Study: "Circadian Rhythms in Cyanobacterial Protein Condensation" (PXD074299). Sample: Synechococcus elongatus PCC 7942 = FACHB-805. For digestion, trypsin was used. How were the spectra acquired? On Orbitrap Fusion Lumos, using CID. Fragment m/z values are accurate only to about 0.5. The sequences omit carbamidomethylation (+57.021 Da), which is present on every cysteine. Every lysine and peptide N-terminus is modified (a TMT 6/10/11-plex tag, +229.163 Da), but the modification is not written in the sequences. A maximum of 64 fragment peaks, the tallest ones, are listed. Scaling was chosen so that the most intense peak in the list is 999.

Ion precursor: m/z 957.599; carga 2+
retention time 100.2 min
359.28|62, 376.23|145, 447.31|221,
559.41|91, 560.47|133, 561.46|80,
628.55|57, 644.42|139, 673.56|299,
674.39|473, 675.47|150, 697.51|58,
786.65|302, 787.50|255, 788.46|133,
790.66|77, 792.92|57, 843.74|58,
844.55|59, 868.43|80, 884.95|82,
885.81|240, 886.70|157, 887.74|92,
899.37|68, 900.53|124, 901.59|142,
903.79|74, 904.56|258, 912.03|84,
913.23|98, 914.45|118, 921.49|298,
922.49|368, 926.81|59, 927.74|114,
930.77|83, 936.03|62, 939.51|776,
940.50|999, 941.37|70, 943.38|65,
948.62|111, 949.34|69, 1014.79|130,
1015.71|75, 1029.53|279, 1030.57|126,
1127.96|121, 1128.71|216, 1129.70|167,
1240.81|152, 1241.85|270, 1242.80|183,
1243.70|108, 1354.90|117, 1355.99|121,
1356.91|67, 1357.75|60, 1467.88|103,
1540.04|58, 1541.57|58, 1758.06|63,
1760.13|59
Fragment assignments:
* 376.23 = y1 +K
* 447.31 = y2 +A
* 560.47 = y3 +L
* 673.56 = y4 +L
* 786.65 = y5 +L
* 885.81 = y6 +V
* 1014.79 = y7 +E
* 1127.96 = y8 +L
* 1240.81 = y9 +L
* 1355.99 = y10 +D
* 559.41 = b3 +ELS
* 674.39 = b4 +D
* 787.50 = b5 +L
* 900.53 = b6 +L
* 1029.53 = b7 +E
* 1128.71 = b8 +V
* 1241.85 = b9 +L
* 1354.90 = b10 +L
* 1467.88 = b11 +L
* 948.62 = precursor-H2O++
* 675.47 = b4 isotope
* 788.46 = b5 isotope
* 886.70 = y6 isotope
* 1015.71 = y7 isotope
* 1030.57 = b7 isotope
* 1129.70 = b8 isotope
* 1242.80 = b9 isotope
* 1356.91 = y10 isotope
Proposed peptides:
1. ELSDLLEVLLLAK (very high, 99%)
Molecular formula: C83[13C]8H158N16[15N]2O25
Calculated mass: 1913.1855 Da
Explained intensity: 49%
Bonds covered: 10 of 12
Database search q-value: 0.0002
Neutral mass: 1913.183 Da
Residues the ladder does not order: E1-S3